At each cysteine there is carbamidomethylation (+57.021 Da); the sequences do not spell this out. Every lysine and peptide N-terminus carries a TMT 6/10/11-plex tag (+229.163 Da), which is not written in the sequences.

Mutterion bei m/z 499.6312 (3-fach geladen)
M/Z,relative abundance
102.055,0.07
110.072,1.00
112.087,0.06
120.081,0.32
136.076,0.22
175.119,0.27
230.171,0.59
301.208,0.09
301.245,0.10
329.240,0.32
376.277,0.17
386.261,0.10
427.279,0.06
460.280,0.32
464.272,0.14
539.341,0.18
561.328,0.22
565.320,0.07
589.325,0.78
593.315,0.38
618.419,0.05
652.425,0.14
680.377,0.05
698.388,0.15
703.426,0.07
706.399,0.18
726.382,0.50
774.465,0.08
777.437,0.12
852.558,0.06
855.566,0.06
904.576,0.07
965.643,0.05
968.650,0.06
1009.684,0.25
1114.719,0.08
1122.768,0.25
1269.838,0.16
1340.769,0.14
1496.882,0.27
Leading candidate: AYELALYLRR, almost certain
Monoisotopic mass: 1495.8714 Da; Cleavages seen: 6 of 9; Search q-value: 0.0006; Protein match: Isoform IIb of Profilin-2 (PFN2, P35080-2); Position in protein: 128-137; Observed mass: 1495.872 Da
Assignments: [(175.119, "y1"), (904.576, "y7"), (301.208, "b1"), (464.272, "b2"), (593.315, "b3"), (706.399, "b4"), (777.437, "b5"), (427.279, "y3-NH3"), (703.426, "y5-NH3"), (774.465, "y6-NH3"), (565.320, "a3"), (1496.882, "p"), (102.055, "imm. E"), (112.087, "imm. R-NH3"), (136.076, "imm. Y"), (230.171, "intact tag")]

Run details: This sample is of Homo sapiens origin. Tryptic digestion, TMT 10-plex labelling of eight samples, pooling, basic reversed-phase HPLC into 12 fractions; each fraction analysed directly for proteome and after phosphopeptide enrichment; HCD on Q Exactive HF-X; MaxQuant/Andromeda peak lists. Sample conditions: strain: iPSC line with NKX2-1 GFP and SFTPC tdTomato reporters; material: iPSC-derived alveolar epithelial type 2 cells; genotype: doxycycline-inducible KRAS G12D in AAVS1; extract: whole proteome; tmt mix: doxycycline vs vehicle. The protein sample was treated with trypsin for digestion. Instrument = Q Exactive HF-X. These are deconvoluted peaks, so an ion of higher charge, the precursor included, can appear at its 1+ m/z.